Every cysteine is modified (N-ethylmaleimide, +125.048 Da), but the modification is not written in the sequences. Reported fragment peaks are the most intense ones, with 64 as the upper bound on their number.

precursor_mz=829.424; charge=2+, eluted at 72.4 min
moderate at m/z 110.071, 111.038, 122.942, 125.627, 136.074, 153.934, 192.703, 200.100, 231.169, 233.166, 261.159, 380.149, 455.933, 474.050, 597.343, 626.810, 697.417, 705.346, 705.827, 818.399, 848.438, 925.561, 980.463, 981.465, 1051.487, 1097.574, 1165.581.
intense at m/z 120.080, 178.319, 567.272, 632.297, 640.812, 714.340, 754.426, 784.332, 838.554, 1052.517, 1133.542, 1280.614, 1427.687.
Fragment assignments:
y(2)	231.169
b(9)	848.438
b(13)	1133.542
b(13) 2+	567.272
b(14)	1280.614
b(14) 2+	640.812
b(15)	1427.687
b(15) 2+	714.340
b(14)-NH3 2+	632.297
b(15)-H2O 2+	705.346
b(15)-NH3 2+	705.827
internal FL-CO	233.166
internal FL	261.159
imm(H)	110.071
imm(F)	120.080
Top hit: AHIVQNGGAGGGNFFLV
Confidence: 0.70
Alternatives: anything else - 0.30

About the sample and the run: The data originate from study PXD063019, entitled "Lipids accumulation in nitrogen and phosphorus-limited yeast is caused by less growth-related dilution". Organisms in this study: Yarrowia lipolytica and Rhodotorula toruloides. The sample: strain: IFO0880; material: cells; method: label-free data-dependent acquisition, Orbitrap Fusion Lumos. The proteins underwent trypsin digestion. Fragmented using HCD.